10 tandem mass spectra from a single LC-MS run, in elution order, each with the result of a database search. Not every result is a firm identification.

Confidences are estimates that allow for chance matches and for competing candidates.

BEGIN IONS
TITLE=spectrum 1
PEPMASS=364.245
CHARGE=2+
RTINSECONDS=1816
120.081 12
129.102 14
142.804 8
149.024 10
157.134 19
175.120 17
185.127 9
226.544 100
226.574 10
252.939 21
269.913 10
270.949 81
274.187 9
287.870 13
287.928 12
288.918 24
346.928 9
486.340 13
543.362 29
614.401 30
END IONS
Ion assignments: 175.120 (y1); 274.187 (y2); 486.340 (y4); 543.362 (y5); 614.401 (y6); 185.127 (b2); 157.134 (a2)
Assignment: IAGVLVR, probability 0.90
Molecular formula: C33H62N10O8
Bonds covered: 5 of 6
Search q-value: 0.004
Source protein: cystathionine gamma-synthase (DAEQUDRAFT_474175, A0A165MX38)
Order not shown by the fragments: V4-L5

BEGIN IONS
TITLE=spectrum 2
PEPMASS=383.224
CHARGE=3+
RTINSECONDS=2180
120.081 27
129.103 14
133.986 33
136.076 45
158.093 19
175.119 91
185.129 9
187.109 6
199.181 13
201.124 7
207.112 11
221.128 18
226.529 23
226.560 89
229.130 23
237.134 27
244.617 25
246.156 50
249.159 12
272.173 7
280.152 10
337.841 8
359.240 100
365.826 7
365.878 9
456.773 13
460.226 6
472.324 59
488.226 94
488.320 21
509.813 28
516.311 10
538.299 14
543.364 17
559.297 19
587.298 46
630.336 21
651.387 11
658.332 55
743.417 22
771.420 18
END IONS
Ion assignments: 175.119 (y1); 246.156 (y2); 359.240 (y3); 472.324 (y4); 543.364 (y5); 509.813 (y9^2+); 158.093 (y1-NH3); 229.130 (y2-NH3); 488.226 (b4-H2O); 244.617 (b4-H2O^2+); 587.298 (b5-H2O); 658.332 (b6-H2O); 771.420 (b7-H2O); 185.129 (int. AL); 136.076 (immonium Y)
Assignment: EGYRVALIAR, probability 0.99
Molecular formula: C51H86N16O14
Bonds covered: 6 of 9
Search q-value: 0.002
Source protein: NAD-binding protein (FOMPIDRAFT_1032157, S8F5J6)
Order not shown by the fragments: G2-V5

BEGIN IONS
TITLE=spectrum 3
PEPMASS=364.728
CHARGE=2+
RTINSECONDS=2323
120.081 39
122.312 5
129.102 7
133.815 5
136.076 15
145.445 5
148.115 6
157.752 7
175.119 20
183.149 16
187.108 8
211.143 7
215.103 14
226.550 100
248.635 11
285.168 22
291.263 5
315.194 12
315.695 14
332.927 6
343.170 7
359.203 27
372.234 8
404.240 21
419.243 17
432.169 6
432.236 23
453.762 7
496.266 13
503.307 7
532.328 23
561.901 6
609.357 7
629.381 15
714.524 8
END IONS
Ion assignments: no assignments
Assignment: not identified

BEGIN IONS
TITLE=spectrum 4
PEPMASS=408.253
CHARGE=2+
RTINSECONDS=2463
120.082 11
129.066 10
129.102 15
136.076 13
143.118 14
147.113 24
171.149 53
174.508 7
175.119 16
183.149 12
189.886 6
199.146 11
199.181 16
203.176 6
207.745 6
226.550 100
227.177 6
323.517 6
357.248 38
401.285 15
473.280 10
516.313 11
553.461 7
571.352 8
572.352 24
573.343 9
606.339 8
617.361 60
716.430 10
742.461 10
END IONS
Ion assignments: 175.119 (y1); 401.285 (y3); 516.313 (y4); 617.361 (y5); 716.430 (y6); 199.146 (b2); 171.149 (a2)
Assignment: VVTDILR, probability 0.90
Molecular formula: C36H66N10O11
Bonds covered: 5 of 6
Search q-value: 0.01
Source protein: Zn(2)-C6 fungal-type domain-containing protein (FOMPIDRAFT_1156034, S8FW18)
Order not shown by the fragments: none

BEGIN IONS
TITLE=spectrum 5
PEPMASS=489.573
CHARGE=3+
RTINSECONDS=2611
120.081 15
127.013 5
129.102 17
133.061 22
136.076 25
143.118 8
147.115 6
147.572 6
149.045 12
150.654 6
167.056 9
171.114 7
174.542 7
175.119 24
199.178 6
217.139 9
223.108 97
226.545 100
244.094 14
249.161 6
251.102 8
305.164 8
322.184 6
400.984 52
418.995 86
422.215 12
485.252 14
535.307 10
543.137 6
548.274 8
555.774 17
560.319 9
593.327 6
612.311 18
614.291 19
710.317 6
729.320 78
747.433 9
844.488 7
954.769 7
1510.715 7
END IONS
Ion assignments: 175.119 (y1); 305.164 (y4^2+); 555.774 (y8^2+); 612.311 (y9^2+); 244.094 (b2); 136.076 (immonium Y)
Assignment: DQLMLEQYDRR, probability 0.75; alternatively none of these, probability 0.25

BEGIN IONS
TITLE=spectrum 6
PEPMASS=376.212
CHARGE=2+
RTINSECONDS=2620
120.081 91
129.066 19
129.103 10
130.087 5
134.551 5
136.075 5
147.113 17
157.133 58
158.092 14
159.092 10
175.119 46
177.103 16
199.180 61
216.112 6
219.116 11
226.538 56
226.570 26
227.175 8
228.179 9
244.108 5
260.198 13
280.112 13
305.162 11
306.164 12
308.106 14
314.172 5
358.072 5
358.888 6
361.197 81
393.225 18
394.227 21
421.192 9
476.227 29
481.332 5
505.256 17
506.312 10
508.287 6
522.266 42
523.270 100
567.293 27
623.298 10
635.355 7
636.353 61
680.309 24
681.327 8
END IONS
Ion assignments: no assignments
Assignment: unidentified

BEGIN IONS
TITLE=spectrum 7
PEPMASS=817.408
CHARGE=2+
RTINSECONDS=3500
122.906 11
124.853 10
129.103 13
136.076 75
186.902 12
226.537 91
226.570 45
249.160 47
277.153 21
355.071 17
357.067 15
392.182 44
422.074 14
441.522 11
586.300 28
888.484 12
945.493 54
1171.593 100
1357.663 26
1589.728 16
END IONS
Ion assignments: no assignments
Assignment: no reliable match

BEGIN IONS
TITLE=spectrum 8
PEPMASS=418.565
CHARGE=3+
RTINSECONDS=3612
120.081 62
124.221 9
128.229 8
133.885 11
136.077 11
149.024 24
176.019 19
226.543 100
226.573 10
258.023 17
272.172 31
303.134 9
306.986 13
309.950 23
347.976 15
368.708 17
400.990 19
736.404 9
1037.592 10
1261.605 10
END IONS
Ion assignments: 272.172 (y2); 736.404 (y6); 368.708 (y6^2+); 120.081 (immonium F)
Assignment: FAWIHVVEPR, probability 0.60; alternatively none of these, probability 0.40

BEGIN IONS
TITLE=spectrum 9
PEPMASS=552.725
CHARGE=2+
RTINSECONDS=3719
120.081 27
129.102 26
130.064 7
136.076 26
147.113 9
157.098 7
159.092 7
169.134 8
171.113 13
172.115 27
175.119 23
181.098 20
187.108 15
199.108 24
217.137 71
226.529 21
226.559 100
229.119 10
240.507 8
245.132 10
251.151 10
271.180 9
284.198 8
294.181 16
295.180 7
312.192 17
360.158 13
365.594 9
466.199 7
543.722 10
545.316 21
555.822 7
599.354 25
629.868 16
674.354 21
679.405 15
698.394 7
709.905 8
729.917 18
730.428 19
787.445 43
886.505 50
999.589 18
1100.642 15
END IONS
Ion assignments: no assignments
Assignment: unassigned
Seems to contain ions of: MLDVPTLVIEKQNR (3+, m/z 552.64): 175.119 (y1); 245.132 (b2); 360.158 (b3); 545.316 (y4); 674.354 (y5); 787.445 (y6); 886.505 (y7); 999.589 (y8); 1100.642 (y9)

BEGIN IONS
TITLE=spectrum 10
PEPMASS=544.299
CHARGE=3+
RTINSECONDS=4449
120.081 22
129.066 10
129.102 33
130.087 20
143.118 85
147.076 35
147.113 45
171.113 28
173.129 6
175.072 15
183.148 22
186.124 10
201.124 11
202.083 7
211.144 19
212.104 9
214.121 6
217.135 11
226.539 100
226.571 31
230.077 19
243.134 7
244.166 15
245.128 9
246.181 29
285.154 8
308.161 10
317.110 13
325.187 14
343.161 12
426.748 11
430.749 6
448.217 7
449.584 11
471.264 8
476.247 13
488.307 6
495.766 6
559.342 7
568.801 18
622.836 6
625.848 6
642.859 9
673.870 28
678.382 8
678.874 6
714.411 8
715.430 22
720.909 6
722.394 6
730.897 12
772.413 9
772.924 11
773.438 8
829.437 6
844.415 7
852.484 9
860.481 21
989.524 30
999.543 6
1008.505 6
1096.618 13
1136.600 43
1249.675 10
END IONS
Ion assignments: no assignments
Assignment: no confident match

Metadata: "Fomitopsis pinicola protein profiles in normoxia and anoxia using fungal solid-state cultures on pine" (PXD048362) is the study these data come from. Derived from Fomitopsis pinicola. Digestion protease: trypsin. Acquisition instrument: Orbitrap Exploris 480.